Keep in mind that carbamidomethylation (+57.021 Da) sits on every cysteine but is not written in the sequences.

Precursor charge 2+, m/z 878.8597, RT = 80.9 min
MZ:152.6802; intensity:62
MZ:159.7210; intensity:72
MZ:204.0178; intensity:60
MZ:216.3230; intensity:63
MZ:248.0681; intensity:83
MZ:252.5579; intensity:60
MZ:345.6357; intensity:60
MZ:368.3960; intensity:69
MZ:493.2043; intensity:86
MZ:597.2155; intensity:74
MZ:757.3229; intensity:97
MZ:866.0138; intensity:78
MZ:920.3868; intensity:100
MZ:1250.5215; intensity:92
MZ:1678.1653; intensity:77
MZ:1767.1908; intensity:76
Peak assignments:
- b2, 248.0681
- y4, 493.2043
- y6, 757.3229
- y7, 920.3868
- y10, 1250.5215
Leading candidate: CSTSATTQYTYDACK
ID confidence: 0.90
Alternative assignments: none found
PTMs: only the fixed ones; Formula: C71H109N19O29S2; Precursor mass error: -1.8 ppm; Intensity explained: 38%; Observed mass: 1755.705 Da

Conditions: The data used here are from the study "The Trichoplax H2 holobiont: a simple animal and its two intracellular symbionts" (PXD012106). The sample was prepared from Trichoplax sp. H2. Sample details: material: whole animals. Protease: trypsin. MS instrument: Q Exactive | fragmentation: HCD.